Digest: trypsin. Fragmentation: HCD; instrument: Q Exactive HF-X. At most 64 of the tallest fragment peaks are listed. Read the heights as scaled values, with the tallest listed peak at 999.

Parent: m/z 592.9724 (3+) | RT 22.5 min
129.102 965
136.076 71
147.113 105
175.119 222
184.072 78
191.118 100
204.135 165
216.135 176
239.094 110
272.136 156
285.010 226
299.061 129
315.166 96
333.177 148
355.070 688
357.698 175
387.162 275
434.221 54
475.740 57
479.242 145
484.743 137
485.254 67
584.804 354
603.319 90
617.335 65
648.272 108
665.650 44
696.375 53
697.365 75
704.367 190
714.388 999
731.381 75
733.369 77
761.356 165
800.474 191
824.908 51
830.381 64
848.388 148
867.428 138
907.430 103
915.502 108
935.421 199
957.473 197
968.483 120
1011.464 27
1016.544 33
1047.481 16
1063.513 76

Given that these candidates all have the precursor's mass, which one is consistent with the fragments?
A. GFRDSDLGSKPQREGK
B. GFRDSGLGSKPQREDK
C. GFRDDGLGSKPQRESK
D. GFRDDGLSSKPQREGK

Option: D; peptide: GFRDDGLSSKPQREGK. b and y ions matched to peaks: 9 for A, 2 for B, 4 for C and 12 for D.

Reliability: 99%
Peak annotations: 129.10 = y1-H2O; 147.11 = y1; 204.14 = y2; 315.17 = y3-H2O; 333.18 = y3; 357.70 = y6²⁺; 387.16 = RDD internal; 617.34 = y5; 648.27 = b6; 696.38 = y6-H2O; 697.37 = y6-NH3; 714.39 = y6; 761.36 = b7; 830.38 = b8-H2O; 848.39 = b8; 907.43 = a9; 935.42 = b9; 1016.54 = y9; 1063.51 = b10